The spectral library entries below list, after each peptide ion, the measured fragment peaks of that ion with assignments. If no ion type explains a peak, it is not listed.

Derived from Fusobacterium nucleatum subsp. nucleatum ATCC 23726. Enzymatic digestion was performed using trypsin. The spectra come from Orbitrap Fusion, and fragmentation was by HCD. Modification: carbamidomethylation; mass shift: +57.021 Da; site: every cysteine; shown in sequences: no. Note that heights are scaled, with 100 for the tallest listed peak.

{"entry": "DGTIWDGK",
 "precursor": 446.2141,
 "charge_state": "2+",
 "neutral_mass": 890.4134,
 "mz": [129.10, 130.09, 145.06, 147.11, 159.09, 173.06, 186.12, 187.14, 197.13, 204.13, 215.14, 246.11, 256.09, 272.18, 274.10, 300.17, 301.15, 319.16, 359.14, 369.18, 379.70, 487.23, 488.22, 505.24, 618.33],
 "intensity": [29, 10, 17, 18, 14, 17, 14, 26, 7, 100, 5, 9, 22, 5, 23, 5, 7, 59, 5, 6, 5, 8, 15, 79, 26],
 "label": ["y1-H2O", "y1-NH3", "a2", "y1", "imm. W", "b2", "y2-H2O", "int TI-CO", "int TI-H2O", "y2", "int TI", "a3", "b3-H2O", "int IW-CO", "b3", "int IW", "y3-H2O", "y3", "int WDG", "b4-H2O", "y7-H2O^2", "y4-H2O", "y4-NH3", "y4", "y5"]}
Posterior probability: 99%

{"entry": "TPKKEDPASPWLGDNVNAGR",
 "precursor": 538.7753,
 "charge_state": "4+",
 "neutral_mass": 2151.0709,
 "mz": [158.09, 159.09, 175.12, 186.09, 232.14, 284.14, 303.18, 350.19, 400.19, 417.22, 468.75, 477.75, 516.29, 517.28, 526.28, 619.32, 630.34, 675.86, 699.37, 745.36, 761.89, 785.36, 802.39, 867.46, 954.50],
 "intensity": [7, 16, 10, 9, 10, 21, 22, 9, 18, 100, 7, 19, 19, 14, 32, 29, 22, 10, 15, 12, 9, 25, 44, 7, 21],
 "label": ["y1-NH3", "imm. W", "y1", "int NA", "y2", "int PW", "y3", "b6^2", "y4-NH3", "y4", "b9-H2O^2", "b9^2", "y5", "b10-H2O^2", "b10^2", "b11^2", "y6", "b12^2", "b6", "y7", "b14^2", "y8-NH3", "y8", "b8", "b9"]}
Posterior probability: 99%

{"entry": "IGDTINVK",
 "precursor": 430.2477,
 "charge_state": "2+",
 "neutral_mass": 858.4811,
 "mz": [129.10, 130.09, 143.12, 147.11, 171.11, 246.18, 258.15, 274.10, 329.18, 343.20, 360.23, 369.18, 387.19, 473.31, 574.36, 746.41],
 "intensity": [77, 26, 18, 57, 29, 29, 23, 45, 32, 28, 67, 27, 17, 20, 37, 100],
 "label": ["y1-H2O", "y1-NH3", "a2", "y1", "b2", "y2", "a3", "int GDT", "int TIN", "y3-NH3", "y3", "b4-H2O", "b4", "y4", "y5", "y7"]}
Posterior probability: 99%

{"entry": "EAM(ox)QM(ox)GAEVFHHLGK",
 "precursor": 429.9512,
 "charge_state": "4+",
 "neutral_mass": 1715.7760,
 "mz": [147.11, 204.13, 296.17, 317.22, 330.11, 347.14, 369.70, 419.24, 422.20, 454.28, 458.17, 474.76, 591.34, 738.41],
 "intensity": [58, 71, 32, 38, 94, 34, 35, 31, 38, 100, 41, 39, 68, 59],
 "label": ["y1", "y2", "y5^2", "y3", "b3-H2O", "int AM(ox)Q", "y6^2", "y7^2", "int FHH", "y4", "b4-H2O", "y8-H2O^2", "y5", "y6"]}
Posterior probability: 99%